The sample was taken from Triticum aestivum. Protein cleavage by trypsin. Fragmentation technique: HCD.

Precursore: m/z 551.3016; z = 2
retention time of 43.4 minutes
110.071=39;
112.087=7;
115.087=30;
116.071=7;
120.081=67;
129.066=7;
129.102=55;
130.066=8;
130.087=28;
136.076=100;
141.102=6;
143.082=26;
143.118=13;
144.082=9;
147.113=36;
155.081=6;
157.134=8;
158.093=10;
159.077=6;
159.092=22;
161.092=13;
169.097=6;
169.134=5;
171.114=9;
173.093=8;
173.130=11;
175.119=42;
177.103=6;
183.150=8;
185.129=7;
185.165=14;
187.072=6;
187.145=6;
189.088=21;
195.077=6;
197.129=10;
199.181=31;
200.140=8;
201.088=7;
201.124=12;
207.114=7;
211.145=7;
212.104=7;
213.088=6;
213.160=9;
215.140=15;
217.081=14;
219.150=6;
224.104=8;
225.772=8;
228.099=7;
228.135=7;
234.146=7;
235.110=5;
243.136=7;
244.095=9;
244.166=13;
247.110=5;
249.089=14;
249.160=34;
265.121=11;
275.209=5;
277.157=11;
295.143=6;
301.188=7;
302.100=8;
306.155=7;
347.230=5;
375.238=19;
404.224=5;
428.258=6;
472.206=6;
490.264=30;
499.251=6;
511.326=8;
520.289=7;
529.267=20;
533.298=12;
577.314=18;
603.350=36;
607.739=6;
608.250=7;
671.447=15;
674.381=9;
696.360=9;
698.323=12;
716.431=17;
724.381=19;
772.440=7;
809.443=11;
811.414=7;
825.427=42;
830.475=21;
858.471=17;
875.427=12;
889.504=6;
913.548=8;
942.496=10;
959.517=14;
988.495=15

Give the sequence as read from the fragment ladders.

Charge 2+ and m/z 551.3016 put the neutral mass of the precursor at 1100.589 Da.

The y ions, taken from the C-terminus, build up from water plus a proton (19.018):
y1 175.119: +156.101 = R
y3 375.238: +200.119 = a gap that could be L/I + S, or T + V
y4 490.264: +115.026 = D
y5 603.350: +113.086 = L/I
y6 716.431: +113.081 = L/I
y7 830.475: +114.044 = N
y8 959.517: +129.042 = E
Delta mass, final y ion to intact peptide (MH+): 142.08 = perhaps A + A

b ions: N-terminus first, starting mass one proton (1.007):
b2 143.082: +142.075 = perhaps A + A
b 499.251: +356.169 = a gap of unknown composition

The steps fix [142.075]ENLLD[200.119]R, where a mass stands for residues that they leave open. Leu and Ile weigh the same, so both are written L.

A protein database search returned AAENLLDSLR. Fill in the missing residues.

Gap 142.075 -> AA (142.074)
Gap 200.119 -> SL (200.116)
Calculated mass 1100.583 Da; observed 1100.589 Da.

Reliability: probable, 90%
Peak annotations: 175.119 is y1 +R, 375.238 is y3 +SL, 490.264 is y4 +D, 603.350 is y5 +L, 716.431 is y6 +L, 830.475 is y7 +N, 959.517 is y8 +E, 143.082 is b2 +AA, 499.251 is b5 +ENL, 158.093 is y1-NH3, 942.496 is y8-NH3, 115.087 is a2, 112.087 is immonium R-NH3